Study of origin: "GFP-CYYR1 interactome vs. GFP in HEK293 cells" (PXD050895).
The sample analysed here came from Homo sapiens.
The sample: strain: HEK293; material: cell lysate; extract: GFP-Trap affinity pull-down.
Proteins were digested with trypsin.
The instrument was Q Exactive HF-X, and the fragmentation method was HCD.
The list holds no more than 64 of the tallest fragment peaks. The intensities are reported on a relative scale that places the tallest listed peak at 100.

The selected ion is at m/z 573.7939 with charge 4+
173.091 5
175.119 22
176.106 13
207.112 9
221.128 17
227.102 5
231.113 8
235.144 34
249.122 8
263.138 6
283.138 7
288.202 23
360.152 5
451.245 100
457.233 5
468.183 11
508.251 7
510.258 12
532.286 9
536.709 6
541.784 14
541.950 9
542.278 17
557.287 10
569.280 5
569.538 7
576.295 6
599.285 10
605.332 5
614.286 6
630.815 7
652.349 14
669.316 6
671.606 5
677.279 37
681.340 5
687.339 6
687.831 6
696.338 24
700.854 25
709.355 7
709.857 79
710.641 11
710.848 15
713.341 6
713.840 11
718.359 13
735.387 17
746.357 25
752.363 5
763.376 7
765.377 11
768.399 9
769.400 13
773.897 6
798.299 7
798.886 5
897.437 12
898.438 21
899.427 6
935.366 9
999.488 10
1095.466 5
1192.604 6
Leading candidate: [-17.0265]-QQQEEAEKPLQVAAVDSSVPR 0.60; or anything else 0.40
Measured neutral mass: 2291.146 Da
Matched peaks:
| m/z | ion |
|---|---|
| 175.119 | y1+ |
| 451.245 | y9++ |
| 696.338 | b12++ |
| 221.128 | y4-NH3++ |
| 687.339 | b12-H2O++ |
| 687.831 | b12-NH3++ |
| 569.280 | precursor-H2O++++ |
| 569.538 | precursor-NH3++++ |